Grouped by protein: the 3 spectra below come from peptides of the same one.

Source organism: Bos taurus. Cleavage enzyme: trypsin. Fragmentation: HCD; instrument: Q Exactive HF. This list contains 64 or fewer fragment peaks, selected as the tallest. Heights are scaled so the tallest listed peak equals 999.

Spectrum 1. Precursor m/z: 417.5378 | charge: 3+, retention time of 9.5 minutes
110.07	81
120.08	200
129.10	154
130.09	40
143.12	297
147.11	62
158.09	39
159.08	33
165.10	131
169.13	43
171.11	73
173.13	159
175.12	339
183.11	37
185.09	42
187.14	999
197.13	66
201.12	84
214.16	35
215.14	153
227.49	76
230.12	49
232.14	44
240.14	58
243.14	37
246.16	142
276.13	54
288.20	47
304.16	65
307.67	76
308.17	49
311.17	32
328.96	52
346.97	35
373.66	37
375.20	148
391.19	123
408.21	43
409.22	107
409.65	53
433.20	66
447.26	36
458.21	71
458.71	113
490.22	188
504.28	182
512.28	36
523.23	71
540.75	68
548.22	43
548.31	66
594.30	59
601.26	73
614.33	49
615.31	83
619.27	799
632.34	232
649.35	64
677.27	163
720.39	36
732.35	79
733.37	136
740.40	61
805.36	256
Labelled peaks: y(1)+ = 175.12, y(2)+ = 304.16, y(3)+ = 433.20, y(4)+ = 548.22, y(5)+ = 677.27, y(6)+ = 805.36, y(8)++ = 540.75, b(2)+ = 171.11, y(1)-NH3+ = 158.09, y(7)-H2O++ = 458.21, y(7)-NH3++ = 458.71, a(2)+ = 143.12, int. VFQ = 375.20, F immonium = 120.08
Ranking:
1) AVFQKEDEER (firm)

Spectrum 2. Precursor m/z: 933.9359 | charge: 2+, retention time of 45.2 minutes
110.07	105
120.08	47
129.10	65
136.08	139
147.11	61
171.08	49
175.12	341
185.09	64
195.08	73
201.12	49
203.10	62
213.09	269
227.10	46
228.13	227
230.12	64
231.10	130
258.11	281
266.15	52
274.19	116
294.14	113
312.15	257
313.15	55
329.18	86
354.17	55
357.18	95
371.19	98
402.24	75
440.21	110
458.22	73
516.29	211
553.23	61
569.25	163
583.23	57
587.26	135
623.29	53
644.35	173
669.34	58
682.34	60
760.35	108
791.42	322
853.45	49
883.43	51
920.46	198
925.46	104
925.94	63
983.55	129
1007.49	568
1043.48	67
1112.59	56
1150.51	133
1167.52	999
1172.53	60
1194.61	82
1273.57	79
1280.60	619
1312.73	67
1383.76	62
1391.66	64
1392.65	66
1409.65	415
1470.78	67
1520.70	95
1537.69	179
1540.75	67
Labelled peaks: y(1)+ = 175.12, y(2)+ = 274.19, y(3)+ = 402.24, y(4)+ = 516.29, y(5)+ = 644.35, y(6)+ = 791.42, y(7)+ = 920.46, y(8)+ = 1007.49, y(9)+ = 1167.52, y(10)+ = 1280.60, y(11)+ = 1409.65, y(12)+ = 1537.69, b(2)+ = 231.10, b(4)+ = 458.22, b(5)+ = 587.26, y(9)-NH3+ = 1150.51, y(12)-NH3+ = 1520.70, y(12)-H2O++ = 760.35, b(2)-H2O+ = 213.09, b(3)-H2O+ = 312.15, b(4)-H2O+ = 440.21, b(5)-H2O+ = 569.25, b(6)-H2O+ = 682.34, a(2)+ = 203.10, int. TV = 201.12, int. VQ = 228.13, int. QE = 258.11, int. TVQ = 329.18, int. VQE = 357.18, int. QEL = 371.19, F immonium = 120.08
Ranking:
1) ETVQELC(cam)SEFQNQVR (firm)

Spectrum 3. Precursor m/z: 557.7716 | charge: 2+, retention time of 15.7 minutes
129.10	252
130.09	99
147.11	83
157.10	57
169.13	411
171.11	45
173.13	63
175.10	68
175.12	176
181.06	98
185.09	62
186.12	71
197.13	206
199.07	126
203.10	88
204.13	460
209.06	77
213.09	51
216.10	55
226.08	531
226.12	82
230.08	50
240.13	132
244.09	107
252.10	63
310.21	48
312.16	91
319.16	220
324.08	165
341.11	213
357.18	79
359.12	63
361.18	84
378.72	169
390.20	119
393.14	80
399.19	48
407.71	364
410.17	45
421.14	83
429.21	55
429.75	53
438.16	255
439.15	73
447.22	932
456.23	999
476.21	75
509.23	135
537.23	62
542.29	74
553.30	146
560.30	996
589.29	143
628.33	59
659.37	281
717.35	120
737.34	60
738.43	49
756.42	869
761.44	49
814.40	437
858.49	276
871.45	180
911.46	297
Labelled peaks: y(1)+ = 147.11, y(2)+ = 204.13, y(3)+ = 319.16, y(4)+ = 390.20, y(5)+ = 447.22, y(6)+ = 560.30, y(7)+ = 659.37, y(8)+ = 756.42, y(8)++ = 378.72, y(9)+ = 871.45, b(2)+ = 244.09, b(3)+ = 359.12, y(1)-H2O+ = 129.10, y(1)-NH3+ = 130.09, y(2)-H2O+ = 186.12, y(5)-H2O+ = 429.21, y(6)-H2O+ = 542.29, b(2)-H2O+ = 226.08, b(3)-H2O+ = 341.11, b(4)-H2O+ = 438.16, b(4)-NH3+ = 439.15, b(5)-H2O+ = 537.23, a(2)+ = 216.10, int. PV-CO = 169.13, int. LG = 171.11, int. DP-CO = 185.09, int. PV = 197.13, int. DP = 213.09, int. ND = 230.08, int. PVL = 310.21, int. DPV = 312.16, int. LGAD = 357.18, int. PVLGAD = 553.30
Ranking:
1) ENDPVLGADGK (firm)

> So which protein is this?
SPINK5 protein (SPINK5, A6QQG1).

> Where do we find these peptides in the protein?
ETVQELCSEFQNQVR (497-511), AVFQKEDEER (676-685), ENDPVLGADGK (963-973).

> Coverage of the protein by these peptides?
The protein has 1091 residues and they cover 36 of them (3%).